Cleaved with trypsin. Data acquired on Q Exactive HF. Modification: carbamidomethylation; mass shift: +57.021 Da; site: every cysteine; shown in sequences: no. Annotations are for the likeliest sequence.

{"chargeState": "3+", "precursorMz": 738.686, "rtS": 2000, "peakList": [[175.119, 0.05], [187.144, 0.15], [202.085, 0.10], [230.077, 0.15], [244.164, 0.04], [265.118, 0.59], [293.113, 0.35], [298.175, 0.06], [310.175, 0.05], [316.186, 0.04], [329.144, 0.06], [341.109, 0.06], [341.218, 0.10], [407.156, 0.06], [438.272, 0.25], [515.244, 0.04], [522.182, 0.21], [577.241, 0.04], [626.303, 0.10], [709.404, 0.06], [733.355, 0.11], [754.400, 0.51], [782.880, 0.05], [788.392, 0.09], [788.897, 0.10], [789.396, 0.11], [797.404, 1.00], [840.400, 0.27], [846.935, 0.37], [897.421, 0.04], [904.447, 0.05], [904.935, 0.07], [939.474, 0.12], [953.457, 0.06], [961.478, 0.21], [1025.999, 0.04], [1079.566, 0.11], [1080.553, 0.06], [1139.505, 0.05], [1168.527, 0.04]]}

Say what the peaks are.
  244.164 y2
  341.218 y3
  438.272 y4
  754.400 y6
  1079.566 y9
  797.404 y13^2
  846.935 y14^2
  904.447 y15^2
  961.478 y16^2
  1025.999 y17^2
  293.113 b2
  407.156 b3
  522.182 b4
  788.392 y13-H2O^2
  788.897 y13-NH3^2
  265.118 a2
  230.077 ND internal
  298.175 VPT internal
  329.144 NDV internal
  789.396 y13-NH3^2 M+1

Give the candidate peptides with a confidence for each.
YENDVPTCRPIDCRPPPK
Certainty: 0.99

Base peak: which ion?
m/z 797.404 corresponds to y13^2, i.e. the last 13 residues (PTCRPIDCRPPPK), charge 2+.